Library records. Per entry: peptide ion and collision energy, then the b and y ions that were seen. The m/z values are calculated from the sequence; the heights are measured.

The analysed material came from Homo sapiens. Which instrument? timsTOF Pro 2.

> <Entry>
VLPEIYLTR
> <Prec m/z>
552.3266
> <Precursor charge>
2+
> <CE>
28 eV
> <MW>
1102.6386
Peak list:
276.167   77 y2
310.213   312 b3
389.251   179 y3
552.314   112 y4
552.339   109 b5
715.403   73 b6
794.441   999 y6
828.487   88 b7
929.534   45 b8
//

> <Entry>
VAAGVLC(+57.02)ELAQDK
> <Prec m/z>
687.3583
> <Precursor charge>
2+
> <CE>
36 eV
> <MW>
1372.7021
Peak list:
242.150   222 b3
262.140   91 y2
299.171   261 b4
390.198   525 y3
398.240   177 b5
461.235   279 y4
511.324   187 b6
574.320   320 y5
671.354   111 b7
703.362   267 y6
800.397   136 b8
863.393   979 y7
976.477   999 y8
1075.545   195 y9
1132.567   148 y10
1203.604   187 y11
1274.641   17 y12
//

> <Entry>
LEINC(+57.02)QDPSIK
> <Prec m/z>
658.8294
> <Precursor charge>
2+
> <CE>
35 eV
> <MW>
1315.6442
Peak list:
444.282   493 y4
847.398   999 y7
961.441   815 y8
1074.525   375 y9
1170.546   605 b10
1203.567   421 y10
//

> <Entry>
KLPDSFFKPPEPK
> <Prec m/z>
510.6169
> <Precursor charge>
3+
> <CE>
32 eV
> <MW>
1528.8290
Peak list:
244.166   545 y2
339.239   36 b3
373.208   593 y3
454.266   195 b4
470.261   446 y4
495.276   609 y8^2
567.314   999 y5
579.321   529 b10^2
644.832   450 y11^2
688.366   302 b6
695.409   840 y6
835.435   553 b7
842.477   199 y7
989.545   307 y8
1076.578   342 y9
1191.604   450 y10
//

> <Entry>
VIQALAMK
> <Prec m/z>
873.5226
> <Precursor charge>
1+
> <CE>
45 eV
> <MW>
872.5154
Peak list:
213.160   504 b2
349.190   625 y3
412.255   625 b4
462.274   710 y4
525.340   999 b5
596.377   868 b6
661.370   598 y6
727.417   738 b7
774.454   420 y7
//

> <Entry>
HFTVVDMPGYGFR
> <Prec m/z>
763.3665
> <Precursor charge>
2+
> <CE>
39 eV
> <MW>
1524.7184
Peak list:
285.135   690 b2
485.251   432 b4
696.346   999 y6
699.346   554 b6
827.387   857 y7
830.387   477 b7
942.414   477 y8
1041.482   831 y9
1140.551   619 y10
1241.598   548 y11
1388.667   239 y12
//

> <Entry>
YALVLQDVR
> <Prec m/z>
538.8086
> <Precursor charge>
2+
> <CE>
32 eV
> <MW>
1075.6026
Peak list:
274.187   568 y2
389.214   774 y3
447.260   799 b4
517.273   824 y4
630.357   512 y5
729.425   999 y6
842.509   693 y7
913.547   387 y8
//

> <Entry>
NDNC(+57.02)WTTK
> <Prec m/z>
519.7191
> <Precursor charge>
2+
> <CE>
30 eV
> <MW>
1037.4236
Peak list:
248.160   102 y2
349.208   897 y3
535.287   948 y4
695.318   999 y5
809.361   724 y6
924.388   887 y7
//

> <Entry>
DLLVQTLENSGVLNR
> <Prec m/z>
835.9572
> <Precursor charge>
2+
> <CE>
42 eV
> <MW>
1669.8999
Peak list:
229.118   183 b2
342.202   986 b3
402.246   629 y3
441.271   999 b4
501.314   527 y4
558.336   226 y5
569.329   305 b5
645.368   295 y6
670.377   272 b6
759.411   419 y7
783.461   177 b7
888.453   242 y8
1001.537   590 y9
1026.547   33 b9
1102.585   649 y10
1113.579   226 b10
1230.644   724 y11
1329.712   111 y12
1442.796   183 y13
//